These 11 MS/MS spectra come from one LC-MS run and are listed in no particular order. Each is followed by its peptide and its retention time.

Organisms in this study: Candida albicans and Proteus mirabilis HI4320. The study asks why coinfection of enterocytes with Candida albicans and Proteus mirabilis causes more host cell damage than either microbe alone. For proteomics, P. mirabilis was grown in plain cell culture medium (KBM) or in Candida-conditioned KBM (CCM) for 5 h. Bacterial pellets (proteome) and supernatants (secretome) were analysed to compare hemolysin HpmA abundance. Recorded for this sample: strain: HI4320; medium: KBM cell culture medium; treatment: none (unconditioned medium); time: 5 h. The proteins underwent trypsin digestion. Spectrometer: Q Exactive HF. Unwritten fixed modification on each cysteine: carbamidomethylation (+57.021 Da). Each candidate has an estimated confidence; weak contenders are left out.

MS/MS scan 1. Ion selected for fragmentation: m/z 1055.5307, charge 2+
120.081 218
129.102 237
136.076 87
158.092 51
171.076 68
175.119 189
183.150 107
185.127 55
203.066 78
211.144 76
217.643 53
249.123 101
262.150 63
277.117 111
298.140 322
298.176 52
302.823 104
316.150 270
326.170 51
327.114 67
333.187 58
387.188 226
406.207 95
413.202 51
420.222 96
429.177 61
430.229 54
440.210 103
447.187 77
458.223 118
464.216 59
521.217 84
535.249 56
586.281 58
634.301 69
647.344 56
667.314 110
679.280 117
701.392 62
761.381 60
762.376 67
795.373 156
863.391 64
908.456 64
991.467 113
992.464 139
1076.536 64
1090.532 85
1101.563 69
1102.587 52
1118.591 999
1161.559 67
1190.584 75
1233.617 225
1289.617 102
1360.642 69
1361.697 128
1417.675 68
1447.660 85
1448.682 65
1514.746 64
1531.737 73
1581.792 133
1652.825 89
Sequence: DSLAAAGYKDPLLQNFGSSR
Confidence in the match: almost certain, 99%
What each peak is: 120.081 = immonium F | 136.076 = immonium Y | 158.092 = y1-NH3 | 175.119 = y1 | 185.127 = internal LA | 203.066 = b2 | 262.150 = y2 | 298.140 = b3-H2O | 316.150 = b3 | 326.170 = internal DPL | 387.188 = b4 | 406.207 = y4 | 420.222 = internal AGYK | 430.229 = a5 | 440.210 = b5-H2O | 458.223 = b5 | 464.216 = internal GYKD | 586.281 = b7 | 667.314 = y6 | 795.373 = y7 | 908.456 = y8 | 992.464 = b10 | 1101.563 = y10-NH3 | 1118.591 = y10 | 1233.617 = y11 | 1581.792 = y14 | 1652.825 = y15
Probably co-isolated: LPSCGFSAQAVQAISACGER (2+), giving 211.144 = b2 | 298.176 = b3 | 679.280 = y6 | 1090.532 = y10 | 1161.559 = y11 | 1289.617 = y12
Eluted at 116.4 min

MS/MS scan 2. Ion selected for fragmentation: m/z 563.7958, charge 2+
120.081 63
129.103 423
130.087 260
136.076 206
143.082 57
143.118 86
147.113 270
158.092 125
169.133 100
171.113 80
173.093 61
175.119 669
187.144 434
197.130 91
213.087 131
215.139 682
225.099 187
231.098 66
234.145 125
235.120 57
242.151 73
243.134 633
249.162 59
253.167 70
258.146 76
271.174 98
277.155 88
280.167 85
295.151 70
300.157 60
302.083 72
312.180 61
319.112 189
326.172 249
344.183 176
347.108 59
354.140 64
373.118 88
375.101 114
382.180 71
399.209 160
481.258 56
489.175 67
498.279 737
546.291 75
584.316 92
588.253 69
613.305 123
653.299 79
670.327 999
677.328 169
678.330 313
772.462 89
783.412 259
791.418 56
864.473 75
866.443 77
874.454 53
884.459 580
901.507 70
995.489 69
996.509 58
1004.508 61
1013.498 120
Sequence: IETIGDVSHR
Confidence in the match: almost certain, 99%
What each peak is: 143.118 = internal IG-CO | 158.092 = y1-NH3 | 171.113 = internal IG | 175.119 = y1 | 213.087 = internal ET-H2O | 215.139 = a2 | 225.099 = internal SH | 231.098 = internal ET | 243.134 = b2 | 295.151 = y2-NH3 | 312.180 = y2 | 326.172 = b3-H2O | 344.183 = b3 | 382.180 = y3-NH3 | 399.209 = y3 | 498.279 = y4 | 613.305 = y5 | 653.299 = y6-NH3 | 670.327 = y6 | 783.412 = y7 | 866.443 = y8-H2O | 884.459 = y8 | 995.489 = y9-H2O | 1013.498 = y9
Eluted at 23.9 min

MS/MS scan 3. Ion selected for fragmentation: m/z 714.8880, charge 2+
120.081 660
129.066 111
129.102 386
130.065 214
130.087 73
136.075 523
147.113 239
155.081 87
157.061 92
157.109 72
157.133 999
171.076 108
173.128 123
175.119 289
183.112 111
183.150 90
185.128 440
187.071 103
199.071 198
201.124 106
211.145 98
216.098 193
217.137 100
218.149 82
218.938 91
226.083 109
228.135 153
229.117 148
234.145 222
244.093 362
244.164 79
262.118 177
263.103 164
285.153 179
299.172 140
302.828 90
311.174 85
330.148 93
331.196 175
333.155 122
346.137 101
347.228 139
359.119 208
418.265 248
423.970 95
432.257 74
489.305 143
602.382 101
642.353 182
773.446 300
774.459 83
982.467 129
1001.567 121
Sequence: AINEDIGNLAALSK
Confidence in the match: almost certain, 99%
What each peak is: 129.102 = y1-H2O | 130.087 = y1-NH3 | 147.113 = y1 | 157.133 = a2 | 185.128 = b2 | 234.145 = y2 | 285.153 = internal IGN | 299.172 = b3 | 347.228 = y3 | 359.119 = internal NED | 418.265 = y4 | 489.305 = y5 | 602.382 = y6 | 773.446 = y8 | 1001.567 = y10
Eluted at 96.8 min

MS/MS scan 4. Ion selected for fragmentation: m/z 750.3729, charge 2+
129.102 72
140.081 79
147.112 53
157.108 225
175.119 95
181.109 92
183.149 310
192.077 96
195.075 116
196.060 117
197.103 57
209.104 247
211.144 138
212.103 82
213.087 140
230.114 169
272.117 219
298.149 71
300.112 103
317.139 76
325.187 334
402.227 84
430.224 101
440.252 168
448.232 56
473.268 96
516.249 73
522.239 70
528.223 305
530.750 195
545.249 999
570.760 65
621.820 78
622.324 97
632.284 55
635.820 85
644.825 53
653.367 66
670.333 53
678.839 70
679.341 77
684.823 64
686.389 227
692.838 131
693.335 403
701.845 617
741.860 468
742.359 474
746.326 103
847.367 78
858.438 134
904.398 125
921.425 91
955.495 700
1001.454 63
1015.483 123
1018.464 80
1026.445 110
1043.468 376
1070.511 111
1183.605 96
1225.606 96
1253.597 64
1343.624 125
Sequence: RCLDSNTGRPINP
Confidence in the match: almost certain, 99%
What each peak is: 183.149 = internal PI-CO | 211.144 = internal PI | 212.103 = y2-H2O | 213.087 = y2-NH3 | 230.114 = y2 | 300.112 = b2-NH3 | 317.139 = b2 | 325.187 = y3-H2O | 402.227 = a3 | 430.224 = b3 | 440.252 = y4 | 522.239 = b9-NH3(2+) | 528.223 = b4-NH3 | 530.750 = b9(2+) | 545.249 = b4 | 570.760 = b10-NH3(2+) | 632.284 = b5 | 635.820 = b11(2+) | 653.367 = y6 | 692.838 = b12(2+) | 741.860 = prec-NH3(2+) | 742.359 = prec-NH3(2+) iso1 | 746.326 = b6 | 847.367 = b7 | 904.398 = b8 | 955.495 = y9 | 1043.468 = b9-NH3 | 1070.511 = y10 | 1183.605 = y11 | 1253.597 = b11-NH3 | 1343.624 = y12
Eluted at 22.4 min

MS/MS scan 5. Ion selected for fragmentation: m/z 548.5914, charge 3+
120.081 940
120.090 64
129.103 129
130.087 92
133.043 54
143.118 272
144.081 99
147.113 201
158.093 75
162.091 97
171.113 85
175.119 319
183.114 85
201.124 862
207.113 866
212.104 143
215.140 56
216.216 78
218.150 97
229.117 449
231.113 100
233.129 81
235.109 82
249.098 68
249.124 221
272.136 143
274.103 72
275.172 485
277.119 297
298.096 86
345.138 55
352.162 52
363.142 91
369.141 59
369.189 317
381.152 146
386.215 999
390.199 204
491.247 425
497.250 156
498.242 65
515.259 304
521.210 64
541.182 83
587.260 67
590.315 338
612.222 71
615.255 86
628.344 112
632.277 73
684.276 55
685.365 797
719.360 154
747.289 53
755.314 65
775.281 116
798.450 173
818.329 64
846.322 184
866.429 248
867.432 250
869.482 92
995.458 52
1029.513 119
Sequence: SFNEHCAIGIEPNR
Confidence in the match: almost certain, 99%
What each peak is: 120.081 = immonium F | 133.043 = immonium C(cam) | 143.118 = internal IG-CO | 158.093 = y1-NH3 | 171.113 = internal IG | 175.119 = y1 | 207.113 = a2 | 212.104 = internal PN | 235.109 = b2 | 249.124 = y4-H2O(2+) | 272.136 = y2-NH3 | 298.096 = internal HC | 363.142 = internal NEH-H2O | 369.189 = y3-NH3 | 381.152 = internal NEH | 386.215 = y3 | 497.250 = y4-H2O | 515.259 = y4 | 541.182 = internal NEHC | 587.260 = a5 | 615.255 = b5 | 628.344 = y5 | 685.365 = y6 | 747.289 = a6 | 775.281 = b6 | 798.450 = y7 | 818.329 = a7 | 846.322 = b7 | 869.482 = y8 | 1029.513 = y9
Probably co-isolated: VEFEVTDGAK (2+), giving 147.113 = y1 | 218.150 = y2 | 229.117 = b2 | 275.172 = y3 | 390.199 = y4 | 491.247 = y5 | 590.315 = y6 | 719.360 = y7 | 866.429 = y8
Eluted at 41.7 min

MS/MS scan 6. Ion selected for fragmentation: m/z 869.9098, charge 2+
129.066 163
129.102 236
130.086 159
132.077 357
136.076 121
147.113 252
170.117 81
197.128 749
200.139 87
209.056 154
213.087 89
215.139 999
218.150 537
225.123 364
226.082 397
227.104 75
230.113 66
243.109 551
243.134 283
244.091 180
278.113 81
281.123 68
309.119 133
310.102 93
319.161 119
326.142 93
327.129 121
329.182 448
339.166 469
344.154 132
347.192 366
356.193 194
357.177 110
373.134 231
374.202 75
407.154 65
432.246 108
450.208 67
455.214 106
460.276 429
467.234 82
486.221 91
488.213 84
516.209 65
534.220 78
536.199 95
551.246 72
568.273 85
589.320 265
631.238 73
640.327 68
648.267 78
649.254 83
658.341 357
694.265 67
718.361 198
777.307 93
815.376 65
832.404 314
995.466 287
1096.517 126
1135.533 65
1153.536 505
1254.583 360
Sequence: EINQTGTYNEEIEAK
Confidence in the match: almost certain, 99%
What each peak is: 129.102 = y1-H2O | 130.086 = y1-NH3 | 136.076 = immonium Y | 147.113 = y1 | 200.139 = y2-H2O | 215.139 = a2 | 218.150 = y2 | 225.123 = b2-H2O | 226.082 = internal NE-H2O | 230.113 = internal QT | 243.109 = internal NQ | 243.134 = b2 | 244.091 = internal NE | 278.113 = internal YN | 329.182 = a3 | 339.166 = b3-H2O | 344.154 = internal NQT | 347.192 = y3 | 356.193 = internal INQ | 357.177 = b3 | 373.134 = internal NEE | 407.154 = internal YNE | 460.276 = y4 | 486.221 = internal NEEI | 536.199 = internal YNEE | 568.273 = b5-H2O | 589.320 = y5 | 718.361 = y6 | 815.376 = y7-NH3 | 832.404 = y7 | 995.466 = y8 | 1096.517 = y9 | 1135.533 = y10-H2O | 1153.536 = y10 | 1254.583 = y11
Eluted at 37.6 min

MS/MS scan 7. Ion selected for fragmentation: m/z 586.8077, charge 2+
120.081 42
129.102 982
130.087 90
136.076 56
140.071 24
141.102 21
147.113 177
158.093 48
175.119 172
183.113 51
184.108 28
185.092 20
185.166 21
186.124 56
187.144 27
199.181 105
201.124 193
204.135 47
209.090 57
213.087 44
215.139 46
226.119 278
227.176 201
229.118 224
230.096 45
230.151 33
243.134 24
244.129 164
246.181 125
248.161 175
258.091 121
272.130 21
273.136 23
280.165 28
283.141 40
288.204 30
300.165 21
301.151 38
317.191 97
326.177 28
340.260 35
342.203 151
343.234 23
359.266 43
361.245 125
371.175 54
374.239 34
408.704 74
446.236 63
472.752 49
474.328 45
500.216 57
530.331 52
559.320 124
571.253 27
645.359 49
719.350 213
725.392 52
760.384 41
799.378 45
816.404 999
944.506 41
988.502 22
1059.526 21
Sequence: LDKPCLEAAR
Confidence in the match: almost certain, 99%
What each peak is: 158.093 = y1-NH3 | 175.119 = y1 | 201.124 = a2 | 229.118 = b2 | 280.165 = y5(2+) | 300.165 = y3-NH3 | 317.191 = y3 | 371.175 = internal PCL | 408.704 = y7(2+) | 446.236 = y4 | 472.752 = y8(2+) | 500.216 = internal PCLE | 559.320 = y5 | 571.253 = internal PCLEA | 719.350 = y6 | 799.378 = y7-NH3 | 816.404 = y7 | 944.506 = y8 | 1059.526 = y9
Eluted at 24.1 min

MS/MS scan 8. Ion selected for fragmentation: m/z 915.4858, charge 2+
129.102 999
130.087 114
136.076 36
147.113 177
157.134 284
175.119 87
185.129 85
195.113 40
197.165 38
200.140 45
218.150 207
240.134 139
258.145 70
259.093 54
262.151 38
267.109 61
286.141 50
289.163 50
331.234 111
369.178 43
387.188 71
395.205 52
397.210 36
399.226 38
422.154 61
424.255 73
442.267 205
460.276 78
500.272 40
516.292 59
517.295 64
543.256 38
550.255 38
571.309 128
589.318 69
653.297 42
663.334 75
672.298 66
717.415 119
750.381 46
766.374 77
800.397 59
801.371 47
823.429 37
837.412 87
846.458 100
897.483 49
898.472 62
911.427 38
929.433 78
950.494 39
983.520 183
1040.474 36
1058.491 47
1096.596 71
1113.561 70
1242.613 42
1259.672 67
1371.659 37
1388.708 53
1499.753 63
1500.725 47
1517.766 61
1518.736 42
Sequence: AIKEEYLHEKEELAK
Confidence in the match: almost certain, 99%
What each peak is: 129.102 = y1-H2O | 130.087 = y1-NH3 | 136.076 = immonium Y | 147.113 = y1 | 157.134 = a2 | 185.129 = b2 | 200.140 = y2-H2O | 218.150 = y2 | 240.134 = internal KE-H2O | 258.145 = internal KE | 259.093 = internal EE | 267.109 = internal HE | 331.234 = y3 | 369.178 = internal KEE-H2O | 387.188 = internal KEE | 395.205 = internal HEK | 422.154 = internal EEY | 424.255 = b4-H2O | 442.267 = b4 | 460.276 = y4 | 500.272 = internal IKEE | 543.256 = internal EYLH | 550.255 = internal KEEY | 571.309 = b5 | 589.318 = y5 | 717.415 = y6 | 750.381 = b12(2+) | 823.429 = y13(2+) | 846.458 = y7 | 983.520 = y8 | 1096.596 = y9 | 1113.561 = b9 | 1259.672 = y10 | 1388.708 = y11 | 1499.753 = b12 | 1500.725 = y12-NH3 | 1517.766 = y12
Eluted at 26.7 min

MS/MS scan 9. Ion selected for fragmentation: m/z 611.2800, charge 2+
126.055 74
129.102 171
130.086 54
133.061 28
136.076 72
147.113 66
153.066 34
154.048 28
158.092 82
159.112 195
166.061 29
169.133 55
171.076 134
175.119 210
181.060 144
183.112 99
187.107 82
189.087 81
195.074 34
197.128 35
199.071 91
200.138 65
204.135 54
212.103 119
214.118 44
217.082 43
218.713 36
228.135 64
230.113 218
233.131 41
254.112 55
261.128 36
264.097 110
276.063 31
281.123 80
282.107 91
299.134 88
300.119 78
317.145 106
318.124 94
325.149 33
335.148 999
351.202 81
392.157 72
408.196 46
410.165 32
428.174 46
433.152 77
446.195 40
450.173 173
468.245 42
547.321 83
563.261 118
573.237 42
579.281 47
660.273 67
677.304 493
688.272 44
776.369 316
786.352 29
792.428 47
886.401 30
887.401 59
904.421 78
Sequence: ESTQVNIDCR
Confidence in the match: almost certain, 99%
What each peak is: 158.092 = y1-NH3 | 175.119 = y1 | 189.087 = a2 | 199.071 = b2-H2O | 200.138 = internal QV-CO | 212.103 = internal TQ-H2O | 214.118 = internal VN | 217.082 = b2 | 228.135 = internal QV | 230.113 = internal TQ | 276.063 = internal DC | 299.134 = internal STQ-H2O | 300.119 = b3-H2O | 317.145 = internal STQ | 318.124 = b3 | 335.148 = y2 | 428.174 = b4-H2O | 433.152 = y3-NH3 | 446.195 = b4 | 450.173 = y3 | 563.261 = y4 | 660.273 = y5-NH3 | 677.304 = y5 | 776.369 = y6 | 887.401 = b8 | 904.421 = y7
Eluted at 23.4 min

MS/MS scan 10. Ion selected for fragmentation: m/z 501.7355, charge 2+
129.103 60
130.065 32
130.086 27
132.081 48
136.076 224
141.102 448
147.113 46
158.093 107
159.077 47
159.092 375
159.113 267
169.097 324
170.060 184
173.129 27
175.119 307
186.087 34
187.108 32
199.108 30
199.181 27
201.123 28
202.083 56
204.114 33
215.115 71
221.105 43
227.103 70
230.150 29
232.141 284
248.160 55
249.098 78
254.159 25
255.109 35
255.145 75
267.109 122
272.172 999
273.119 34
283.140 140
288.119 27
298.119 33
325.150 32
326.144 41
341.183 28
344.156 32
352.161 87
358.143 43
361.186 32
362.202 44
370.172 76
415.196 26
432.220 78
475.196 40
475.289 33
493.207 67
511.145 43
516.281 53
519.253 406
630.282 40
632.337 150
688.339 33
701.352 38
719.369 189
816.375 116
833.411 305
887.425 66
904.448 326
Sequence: SVWQDDPR
Confidence in the match: almost certain, 98%
What each peak is: 158.093 = y1-NH3 | 159.092 = immonium W | 159.113 = a2 | 169.097 = b2-H2O | 175.119 = y1 | 187.108 = b2 | 254.159 = y2-H2O | 255.145 = y2-NH3 | 272.172 = y2 | 370.172 = y3-NH3 | 630.282 = y5
Eluted at 28.4 min

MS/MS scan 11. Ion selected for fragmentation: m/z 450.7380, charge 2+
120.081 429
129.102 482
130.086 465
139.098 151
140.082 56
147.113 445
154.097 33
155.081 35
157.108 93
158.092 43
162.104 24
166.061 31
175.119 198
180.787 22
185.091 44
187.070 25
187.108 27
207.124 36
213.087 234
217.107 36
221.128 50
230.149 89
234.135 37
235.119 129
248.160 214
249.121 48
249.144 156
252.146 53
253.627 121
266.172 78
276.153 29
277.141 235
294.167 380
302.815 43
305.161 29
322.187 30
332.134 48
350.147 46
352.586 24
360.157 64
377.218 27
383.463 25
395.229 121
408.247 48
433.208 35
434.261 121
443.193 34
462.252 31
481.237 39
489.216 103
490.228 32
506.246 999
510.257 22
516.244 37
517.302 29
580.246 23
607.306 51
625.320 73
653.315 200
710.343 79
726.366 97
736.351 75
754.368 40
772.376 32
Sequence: RHPDFTK
Confidence in the match: almost certain, 99%
What each peak is: 120.081 = immonium F | 129.102 = y1-H2O | 130.086 = y1-NH3 | 147.113 = y1 | 185.091 = internal PD-CO | 207.124 = internal HP-CO | 213.087 = internal PD | 221.128 = internal FT-CO | 230.149 = y2-H2O | 235.119 = internal HP | 248.160 = y2 | 249.121 = internal FT | 253.627 = b4(2+) | 266.172 = a2 | 276.153 = b2-H2O | 277.141 = b2-NH3 | 294.167 = b2 | 350.147 = internal HPD | 360.157 = internal PDF | 377.218 = y3-H2O | 395.229 = y3 | 489.216 = b4-NH3 | 506.246 = b4 | 510.257 = y4 | 607.306 = y5 | 625.320 = a5 | 653.315 = b5 | 726.366 = a6 | 736.351 = b6-H2O | 754.368 = b6
Eluted at 16.6 min